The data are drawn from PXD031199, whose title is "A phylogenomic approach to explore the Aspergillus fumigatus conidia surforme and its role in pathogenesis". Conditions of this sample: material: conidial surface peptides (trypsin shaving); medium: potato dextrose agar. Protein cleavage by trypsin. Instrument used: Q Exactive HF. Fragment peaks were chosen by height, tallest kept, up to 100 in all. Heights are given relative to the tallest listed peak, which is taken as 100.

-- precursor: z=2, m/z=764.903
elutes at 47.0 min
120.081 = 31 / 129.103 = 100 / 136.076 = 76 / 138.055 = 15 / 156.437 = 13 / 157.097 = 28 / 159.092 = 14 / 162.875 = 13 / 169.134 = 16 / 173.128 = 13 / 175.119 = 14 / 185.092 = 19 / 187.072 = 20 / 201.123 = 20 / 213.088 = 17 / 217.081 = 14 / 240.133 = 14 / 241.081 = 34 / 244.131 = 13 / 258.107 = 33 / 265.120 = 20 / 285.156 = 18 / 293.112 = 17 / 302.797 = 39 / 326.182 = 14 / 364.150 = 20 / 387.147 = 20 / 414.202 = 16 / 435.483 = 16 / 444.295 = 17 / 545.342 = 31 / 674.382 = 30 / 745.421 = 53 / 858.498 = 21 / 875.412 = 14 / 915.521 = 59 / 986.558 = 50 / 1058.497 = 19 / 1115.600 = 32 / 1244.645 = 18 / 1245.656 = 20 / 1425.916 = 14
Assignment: GVQEEAGLAETGRVL (firm)
Backbone bonds with an ion: 10 of 14
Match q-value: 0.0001
Specificity: one end was not made by the enzyme
Fragment matches:
  129.103 a2
  915.521 y9
  745.421 y7
  986.558 y10
  258.107 int. QE
  1115.600 y11
  545.342 y5
  674.382 y6
  157.097 b2
  858.498 y8
  1245.656 y12 isotope
  387.147 int. QEE
  1244.645 y12
  285.156 b3
  444.295 y4
  414.202 b4